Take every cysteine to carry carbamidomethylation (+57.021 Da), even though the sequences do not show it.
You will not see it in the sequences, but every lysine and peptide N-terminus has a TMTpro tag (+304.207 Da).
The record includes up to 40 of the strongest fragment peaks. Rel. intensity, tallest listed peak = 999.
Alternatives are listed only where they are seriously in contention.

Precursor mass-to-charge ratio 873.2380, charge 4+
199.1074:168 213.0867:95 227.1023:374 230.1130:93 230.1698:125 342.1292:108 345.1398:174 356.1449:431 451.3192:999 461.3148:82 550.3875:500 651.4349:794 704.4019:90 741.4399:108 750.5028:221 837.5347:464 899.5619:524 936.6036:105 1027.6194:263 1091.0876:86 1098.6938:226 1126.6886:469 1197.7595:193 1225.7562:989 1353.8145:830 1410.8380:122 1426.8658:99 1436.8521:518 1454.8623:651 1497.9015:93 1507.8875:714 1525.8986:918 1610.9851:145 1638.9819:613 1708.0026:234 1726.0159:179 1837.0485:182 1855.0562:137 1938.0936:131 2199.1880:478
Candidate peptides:
1. RPLIDQVVQTALSETQDPEEVSVTVK [99%]
Modifications: only the fixed ones; Elemental formula: C140[13C]14H259N35[15N]4O51; Calculated monoisotopic mass: 3488.9223 Da; Precursor mass error: +0.2 ppm; Backbone bonds with an ion: 18 of 25; Observed mass: 3488.923 Da
What each peak is:
199.1074	internal PE-CO
213.0867	internal DP
227.1023	internal PE
230.1130	internal QT
342.1292	internal DPE
345.1398	internal TQD
356.1449	internal PEE
451.3192	y1
461.3148	b1
550.3875	y2
651.4349	y3
750.5028	y4
837.5347	y5
899.5619	b5
936.6036	y6
1027.6194	b6
1091.0876	b17-H2O^2+
1098.6938	a7
1126.6886	b7
1197.7595	a8
1225.7562	b8
1353.8145	b9
1426.8658	a10
1436.8521	b10-H2O
1454.8623	b10
1497.9015	a11
1507.8875	b11-H2O
1525.8986	b11
1610.9851	a12
1638.9819	b12
1708.0026	b13-H2O
1726.0159	b13
1837.0485	b14-H2O
1855.0562	b14
1938.0936	b15-H2O
2199.1880	b17

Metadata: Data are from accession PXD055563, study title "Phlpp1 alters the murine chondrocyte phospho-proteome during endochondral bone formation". The sample was prepared from Mus musculus. Sample details: material: chondrocytes; extract: total protein (unenriched); fraction: 06. Digestion of the proteins employed trypsin. Acquisition was done on Orbitrap Fusion Lumos.